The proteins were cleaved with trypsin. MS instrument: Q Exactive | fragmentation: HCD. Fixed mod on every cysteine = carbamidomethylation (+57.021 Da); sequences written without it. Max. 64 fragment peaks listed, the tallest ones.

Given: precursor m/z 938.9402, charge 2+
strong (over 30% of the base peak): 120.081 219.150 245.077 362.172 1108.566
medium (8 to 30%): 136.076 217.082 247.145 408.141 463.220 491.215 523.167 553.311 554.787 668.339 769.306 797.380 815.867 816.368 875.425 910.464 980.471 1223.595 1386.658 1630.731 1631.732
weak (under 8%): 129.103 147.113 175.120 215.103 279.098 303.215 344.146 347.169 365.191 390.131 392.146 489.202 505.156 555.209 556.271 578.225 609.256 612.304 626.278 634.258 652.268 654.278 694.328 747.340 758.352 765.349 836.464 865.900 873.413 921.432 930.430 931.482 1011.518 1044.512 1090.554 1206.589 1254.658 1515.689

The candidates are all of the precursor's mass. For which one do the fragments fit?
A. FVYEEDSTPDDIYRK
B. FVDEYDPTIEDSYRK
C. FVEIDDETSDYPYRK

Option: B; peptide: FVDEYDPTIEDSYRK.

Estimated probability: 0.99
Peak identities: {"147.113": "y1", "303.215": "y2", "553.311": "y4", "668.339": "y5", "797.380": "y6", "910.464": "y7", "1011.518": "y8", "1108.566": "y9", "554.787": "y9^2+", "1223.595": "y10", "612.304": "y10^2+", "1386.658": "y11", "1515.689": "y12", "758.352": "y12^2+", "1630.731": "y13", "815.867": "y13^2+", "247.145": "b2", "362.172": "b3", "491.215": "b4", "654.278": "b5", "769.306": "b6", "129.103": "y1-H2O", "1090.554": "y9-H2O", "219.150": "a2", "463.220": "a4", "930.430": "prec-NH3^2+", "215.103": "internal VD", "217.082": "internal DE-CO", "245.077": "internal DE", "279.098": "internal YD", "344.146": "internal VDE", "390.131": "internal DEY-H2O", "408.141": "internal DEY", "523.167": "internal DEYD", "120.081": "immonium F", "136.076": "immonium Y", "816.368": "y13^2+ iso1", "1631.732": "y13 iso1"}